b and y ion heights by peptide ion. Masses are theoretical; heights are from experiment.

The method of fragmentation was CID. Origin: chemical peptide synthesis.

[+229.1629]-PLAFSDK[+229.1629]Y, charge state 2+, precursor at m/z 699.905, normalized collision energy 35
440.307 22 b2
511.344 31 b3
536.797 1 y7(2+)
539.339 100 y2
609.368 24 b7(2+)
654.366 7 y3
658.413 15 b4
741.398 19 y4
745.445 5 b5
860.472 80 b6
888.466 31 y5
959.504 22 y6
1072.588 6 y7

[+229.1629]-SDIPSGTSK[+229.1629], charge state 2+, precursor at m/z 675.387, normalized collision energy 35
317.202 4 b1
376.276 13 y1
432.229 100 b2
463.308 18 y2
517.290 6 y8(2+)
545.313 56 b3
564.355 5 y3
621.377 90 y4
642.366 6 b4
708.409 7 y5
729.398 4 b5
786.419 2 b6
805.462 98 y6
887.467 4 b7
918.546 56 y7
974.499 3 b8
1033.573 7 y8

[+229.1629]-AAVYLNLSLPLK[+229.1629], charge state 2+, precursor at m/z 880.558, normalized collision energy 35
301.207 10 b1
372.244 19 b2
376.276 24 y1
471.313 30 b3
489.360 4 y2
507.331 1 y7(2+)
586.413 100 y3
634.376 32 b4
699.497 23 y4
747.460 31 b5
786.529 39 y5
861.503 27 b6
899.613 12 y6
974.587 38 b7
1013.656 28 y7
1061.619 29 b8
1126.740 18 y8
1174.703 13 b9
1271.756 2 b10
1289.803 26 y9
1384.840 5 b11
1388.871 8 y10
1459.909 6 y11

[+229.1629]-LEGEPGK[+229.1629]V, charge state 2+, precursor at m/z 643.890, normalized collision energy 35
315.213 9 y4(2+)
343.254 18 b1
472.297 41 b2
475.344 5 y2
529.318 13 b3
532.366 4 y3
585.350 50 b7(2+)
629.418 100 y4
658.361 68 b4
755.414 2 b5
758.461 4 y5
812.435 2 b6
815.482 34 y6
944.525 25 y7

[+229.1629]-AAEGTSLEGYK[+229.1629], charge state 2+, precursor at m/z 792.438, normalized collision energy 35
301.207 24 b1
372.244 22 b2
376.276 38 y1
463.263 1 y6(2+)
501.287 56 b3
539.339 14 y2
542.298 2 y8(2+)
558.308 14 b4
596.361 100 y3
606.819 1 y9(2+)
642.338 4 y10(2+)
659.356 19 b5
725.403 28 y4
746.388 20 b6
838.487 13 y5
859.472 16 b7
925.519 19 y6
988.515 42 b8
1026.567 8 y7
1045.536 7 b9
1083.588 27 y8
1208.600 7 b10
1212.631 10 y9
1283.668 8 y10

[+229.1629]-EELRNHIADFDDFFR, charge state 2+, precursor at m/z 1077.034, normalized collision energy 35
359.213 2 b1
469.256 46 y3
488.255 5 b2
584.283 51 y4
654.349 8 b9(2+)
698.818 2 y11(2+)
727.883 3 b10(2+)
757.441 4 b4
776.868 4 y12(2+)
833.410 21 y13(2+)
842.910 10 b12(2+)
846.378 90 y6
871.484 4 b5
897.932 14 y14(2+)
916.444 3 b13(2+)
961.405 6 y7
989.978 15 b14(2+)
1008.542 4 b6
1032.442 10 y8
1121.626 2 b7
1145.526 3 y9
1192.664 6 b8
1282.585 9 y10
1307.691 100 b9
1396.628 8 y11
1454.759 4 b10
1552.729 9 y12
1569.786 44 b11
1684.813 27 b12
1978.950 4 b14

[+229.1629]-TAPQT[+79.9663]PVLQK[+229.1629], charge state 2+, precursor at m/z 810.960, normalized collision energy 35
331.218 31 b1
376.276 76 y1
402.255 95 b2
407.273 5 y5(2+)
497.780 6 y6(2+)
499.308 5 b3
504.334 69 y2
561.810 7 y7(2+)
610.336 20 y8(2+)
617.418 100 y3
627.366 29 b4
645.855 28 y9(2+)
716.487 52 y4
813.540 30 y5
905.433 4 b6
994.554 5 y6
1004.502 14 b7
1117.586 22 b8
1122.612 22 y7
1219.665 78 y8
1245.644 19 b9
1290.702 11 y9

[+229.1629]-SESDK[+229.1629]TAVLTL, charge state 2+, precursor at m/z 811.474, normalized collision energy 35
317.202 1 b1
446.245 4 b2
503.284 4 b5(2+)
533.277 1 b3
545.339 2 y8(2+)
553.808 11 b6(2+)
588.855 3 y9(2+)
589.327 48 b7(2+)
617.387 1 y6
638.861 71 b8(2+)
648.304 30 b4
695.403 100 b9(2+)
745.927 50 b10(2+)
974.645 19 y7
1005.562 1 b5
1089.672 1 y8
1106.609 1 b6
1176.704 3 y9
1177.646 4 b7
1276.715 3 b8
1305.746 1 y10
1389.799 1 b9

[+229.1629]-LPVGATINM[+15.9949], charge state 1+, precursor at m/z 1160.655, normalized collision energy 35
343.254 7 b1
440.307 3 b2
494.228 3 y4
539.375 29 b3
596.397 9 b4
622.286 4 y6
667.434 25 b5
768.482 39 b6
818.408 100 y8
881.566 68 b7
995.609 71 b8

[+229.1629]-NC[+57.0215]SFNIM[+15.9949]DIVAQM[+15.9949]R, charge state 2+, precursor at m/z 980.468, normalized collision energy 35
733.403 100 y6
852.387 33 b5
1227.534 100 b8

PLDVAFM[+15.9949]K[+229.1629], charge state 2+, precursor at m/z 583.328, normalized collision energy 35
211.144 7 b2
326.171 58 b3
371.212 8 y4(2+)
376.276 45 y1
420.746 4 y5(2+)
425.239 36 b4
478.260 7 y6(2+)
496.277 39 b5
523.311 52 y2
534.802 6 y7(2+)
643.345 26 b6
670.380 100 y3
741.417 96 y4
790.380 13 b7
840.485 24 y5
955.512 32 y6
1068.596 2 y7